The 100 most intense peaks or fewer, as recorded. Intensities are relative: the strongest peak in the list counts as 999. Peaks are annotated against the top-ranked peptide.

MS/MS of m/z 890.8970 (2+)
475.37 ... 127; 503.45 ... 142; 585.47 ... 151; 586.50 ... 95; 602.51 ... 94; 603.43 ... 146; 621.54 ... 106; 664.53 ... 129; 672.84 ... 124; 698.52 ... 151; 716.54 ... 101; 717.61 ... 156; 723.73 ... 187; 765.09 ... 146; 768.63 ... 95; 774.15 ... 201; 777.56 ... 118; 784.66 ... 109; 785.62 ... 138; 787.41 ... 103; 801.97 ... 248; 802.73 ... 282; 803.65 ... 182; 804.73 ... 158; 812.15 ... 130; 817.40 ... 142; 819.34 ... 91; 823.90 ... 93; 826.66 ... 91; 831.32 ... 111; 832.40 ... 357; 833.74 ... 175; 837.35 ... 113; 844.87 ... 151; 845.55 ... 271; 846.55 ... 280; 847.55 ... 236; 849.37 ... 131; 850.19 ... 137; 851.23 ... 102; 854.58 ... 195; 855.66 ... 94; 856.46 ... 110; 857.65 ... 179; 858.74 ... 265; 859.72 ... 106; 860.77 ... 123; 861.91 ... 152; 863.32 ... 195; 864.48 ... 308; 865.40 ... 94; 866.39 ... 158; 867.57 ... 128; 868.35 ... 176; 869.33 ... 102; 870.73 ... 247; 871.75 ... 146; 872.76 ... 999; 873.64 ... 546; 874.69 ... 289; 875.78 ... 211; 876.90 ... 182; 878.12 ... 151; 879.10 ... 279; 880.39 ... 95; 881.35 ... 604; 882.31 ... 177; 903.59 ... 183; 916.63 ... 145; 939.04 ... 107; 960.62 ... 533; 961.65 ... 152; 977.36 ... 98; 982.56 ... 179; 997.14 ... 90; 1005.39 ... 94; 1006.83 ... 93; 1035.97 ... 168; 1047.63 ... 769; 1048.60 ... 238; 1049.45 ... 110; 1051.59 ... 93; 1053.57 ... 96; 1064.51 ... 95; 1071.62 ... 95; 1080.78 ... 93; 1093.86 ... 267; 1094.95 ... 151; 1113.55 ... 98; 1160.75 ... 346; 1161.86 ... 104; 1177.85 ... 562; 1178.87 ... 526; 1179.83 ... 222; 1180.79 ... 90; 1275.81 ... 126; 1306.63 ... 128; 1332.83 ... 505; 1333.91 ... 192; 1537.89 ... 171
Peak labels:
717.61: y6
832.40: y7
903.59: y8
960.62: y9
1047.63: y10
1160.75: y11
1332.83: y13
723.73: y14²⁺
621.54: b6
1537.89: b15
585.47: y5-H2O
716.54: b7-H2O
603.43: y5 or b6-H2O
1275.81: y12 or b13-H2O
961.65: y9 isotope
1048.60: y10 isotope
1161.86: y11 isotope
1333.91: y13 isotope
Ranking:
* FSTIGDLSGADNDDEPK (confident, 99%)
PTMs: none
Molecular formula: C74H113N19O32
Precursor mass error: -0.3 ppm
Cleavages seen: 9 of 16
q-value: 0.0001
Measured neutral mass: 1779.779 Da
Order taken from the database: F1-T3, G5-D6, N12-E15, P16-K17

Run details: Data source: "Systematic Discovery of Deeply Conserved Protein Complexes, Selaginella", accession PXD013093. Sample: Selaginella moellendorffii. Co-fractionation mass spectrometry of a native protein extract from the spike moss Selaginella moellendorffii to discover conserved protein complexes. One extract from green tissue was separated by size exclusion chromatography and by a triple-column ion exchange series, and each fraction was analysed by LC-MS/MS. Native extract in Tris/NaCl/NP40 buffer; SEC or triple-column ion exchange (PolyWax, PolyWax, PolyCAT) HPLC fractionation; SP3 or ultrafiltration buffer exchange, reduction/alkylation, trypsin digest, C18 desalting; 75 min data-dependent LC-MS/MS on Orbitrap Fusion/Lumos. The sample: run type: fraction series; material: green tissue; extract: native protein extract, size exclusion chromatography; fraction: SEC fraction 20. Proteins were cut into peptides with trypsin. For these measurements the instrument was Orbitrap Fusion Lumos. Fragment m/z values are accurate only to about 0.5.